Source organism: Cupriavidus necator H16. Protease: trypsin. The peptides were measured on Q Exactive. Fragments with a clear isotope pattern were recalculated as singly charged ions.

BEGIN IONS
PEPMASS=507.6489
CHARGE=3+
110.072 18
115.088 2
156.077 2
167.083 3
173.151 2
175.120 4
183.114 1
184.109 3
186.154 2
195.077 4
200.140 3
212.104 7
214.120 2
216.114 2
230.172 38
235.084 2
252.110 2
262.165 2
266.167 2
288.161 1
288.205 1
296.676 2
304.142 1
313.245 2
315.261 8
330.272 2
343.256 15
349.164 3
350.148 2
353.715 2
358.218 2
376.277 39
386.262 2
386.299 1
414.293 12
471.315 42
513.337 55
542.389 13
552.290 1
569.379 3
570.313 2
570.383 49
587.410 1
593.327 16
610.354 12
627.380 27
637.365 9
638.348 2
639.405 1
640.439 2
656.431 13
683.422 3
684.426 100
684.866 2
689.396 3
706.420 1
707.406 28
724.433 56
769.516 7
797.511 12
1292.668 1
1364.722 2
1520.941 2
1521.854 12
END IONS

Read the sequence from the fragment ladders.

The 3+ precursor at m/z 507.6489 corresponds to a neutral mass of 1519.925 Da.

From a start of water plus a proton (19.018), the y ions read from the C-terminal end:
y1 376.277: +357.259 = K(+229.16)
y2 513.337: +137.060 = H
y3 627.380: +114.043 = N
y4 724.433: +97.053 = P
How far from the last y ion to MH+? 796.50 = residues left unassigned

The b series goes from the N-terminus, and its starting value is a proton (1.007):
b1 343.256: +342.249 = L/I with the terminal +229.16
b2 414.293: +71.037 = A
b3 471.315: +57.022 = G
b4 570.383: +99.068 = V
b5 684.426: +114.043 = N
b6 797.511: +113.085 = L/I

matched_peptide = [TMT6plex]-IAGVNIPNHK[TMT6plex]; calculated_mass = 1519.924 Da. Note that the steps do not separate L from I.

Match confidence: almost certain, 99%
Assignments: 376.277 = y1, 513.337 = y2, 627.380 = y3, 724.433 = y4, 343.256 = b1, 414.293 = b2, 471.315 = b3, 570.383 = b4, 684.426 = b5, 797.511 = b6, 610.354 = y3-NH3, 706.420 = y4-H2O, 707.406 = y4-NH3, 315.261 = a1, 386.299 = a2, 542.389 = a4, 656.431 = a5, 769.516 = a6, 1520.941 = precursor, 184.109 = internal PN-CO, 212.104 = internal PN, 214.120 = internal VN, 252.110 = internal NH, 349.164 = internal PNH, 110.072 = Imm-H, 230.172 = cleaved tag